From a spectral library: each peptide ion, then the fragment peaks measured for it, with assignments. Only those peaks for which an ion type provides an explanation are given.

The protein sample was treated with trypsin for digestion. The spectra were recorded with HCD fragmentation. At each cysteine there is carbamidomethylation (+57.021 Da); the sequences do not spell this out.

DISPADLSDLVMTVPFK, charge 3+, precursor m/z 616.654
(141.102 6) int. PA-CO
(147.113 10) y1+
(157.097 2) int. SP-CO
(169.097 3) int. PA
(185.092 6) int. SP
(201.123 85) a2+
(217.133 12) int. PF-CO
(229.118 28) b2+
(231.116 2) int. VM
(245.128 13) int. PF
(256.129 2) int. SPA
(284.124 28) int. PAD
(294.181 13) y2+
(298.140 2) b3-H2O+
(314.152 4) int. VMT-H2O
(316.150 12) b3+
(332.166 2) int. VMT
(369.214 6) int. ISPA
(371.156 15) int. SPAD
(373.223 5) y3-H2O+
(391.233 100) y3+
(397.207 9) int. PADL
(415.219 2) int. SDLV
(456.246 4) a5+
(466.230 6) b5-H2O+
(484.239 13) b5+
(490.300 11) y4+
(581.258 9) b6-H2O+
(591.348 18) y5+
(599.267 21) b6+
(684.357 2) a7+
(694.343 2) b7-H2O+
(712.349 11) b7+
(722.390 40) y6+
(781.366 2) b8-H2O+
(799.386 7) b8+
(821.458 15) y7+
(914.406 5) b9+
(1027.502 4) b10+
(1049.570 2) y9+
(1136.598 6) y10+
(1364.711 2) y12+
(1435.743 2) y13+
Est. probability: 0.99

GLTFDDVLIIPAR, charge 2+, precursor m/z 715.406
(143.118 23) a2+
(169.097 5) int. PA
(171.113 22) b2+
(175.119 26) y1+
(215.139 4) int. LT
(221.129 25) int. TF-CO
(249.123 14) int. TF
(254.150 22) b3-H2O+
(272.160 23) b3+
(326.181 19) y3-NH3+
(328.188 4) int. DVL
(330.130 5) int. DDV
(343.209 92) y3+
(364.150 12) int. TFD
(378.130 14) int. FDD
(401.219 5) b4-H2O+
(439.268 5) y4-NH3+
(443.214 7) int. DDVL
(456.293 66) y4+
(479.176 10) int. TFDD
(516.245 5) b5-H2O+
(569.377 68) y5+
(631.275 9) b6-H2O+
(682.461 100) y6+
(730.342 8) b7-H2O+
(748.357 5) b7+
(781.530 37) y7+
(843.426 5) b8-H2O+
(861.437 5) b8+
(896.557 48) y8+
(1011.583 67) y9+
(1158.652 40) y10+
(1259.705 10) y11+
Est. probability: 0.99

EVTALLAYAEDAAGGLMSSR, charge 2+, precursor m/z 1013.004
(173.092 12) int. TA
(175.119 9) y1+
(201.124 13) a2+
(211.108 3) b2-H2O+
(227.175 3) int. LL
(229.119 9) b2+
(262.152 4) y2+
(268.166 3) int. TAL-H2O
(286.176 17) int. TAL
(312.155 18) b3-H2O+
(330.167 10) b3+
(349.184 16) y3+
(383.193 39) b4-H2O+
(385.244 7) int. VTAL
(399.262 7) int. TALL
(401.204 26) b4+
(480.225 14) y4+
(486.295 9) a5+
(496.277 21) b5-H2O+
(514.289 24) b5+
(609.364 13) b6-H2O+
(627.374 11) b6+
(650.325 15) y6+
(680.399 7) b7-H2O+
(698.410 12) b7+
(707.350 39) y7+
(778.392 29) y8+
(849.425 51) y9+
(946.444 3) y10-H2O+
(964.455 34) y10+
(1093.497 49) y11+
(1146.531 7) y12-H2O+
(1164.534 84) y12+
(1327.595 99) y13+
(1380.627 4) y14-H2O+
(1398.634 100) y14+
(1511.717 61) y15+
(1624.812 15) y16+
Est. probability: 0.99

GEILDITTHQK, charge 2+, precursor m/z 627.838
(147.112 6) y1+
(159.077 19) a2+
(187.071 58) b2+
(199.180 15) int. IL-CO
(201.123 7) int. LD-CO
(215.139 3) int. IT
(227.175 6) int. IL
(229.118 5) int. LD
(239.113 6) int. TH
(257.161 6) y2-H2O+
(258.144 10) y2-NH3+
(266.124 15) int. HQ
(272.160 16) a3+
(275.170 13) y2+
(300.155 56) b3+
(322.151 3) int. TTH-H2O
(340.161 6) int. TTH
(342.203 18) int. ILD
(367.172 3) int. THQ
(412.230 32) y3+
(453.245 2) int. ITTH
(468.219 3) int. TTHQ
(478.264 9) y8++
(496.253 2) y4-NH3+
(500.272 2) a5+
(513.277 22) y4+
(528.267 8) b5+
(534.806 3) y9++
(596.318 3) y5-H2O+
(614.325 48) y5+
(709.397 2) y6-H2O+
(710.388 3) y6-NH3+
(727.409 36) y6+
(824.430 7) y7-H2O+
(825.408 11) y7-NH3+
(842.436 100) y7+
(937.507 6) y8-H2O+
(938.494 3) y8-NH3+
(955.520 63) y8+
(1068.611 9) y9+
Est. probability: 0.99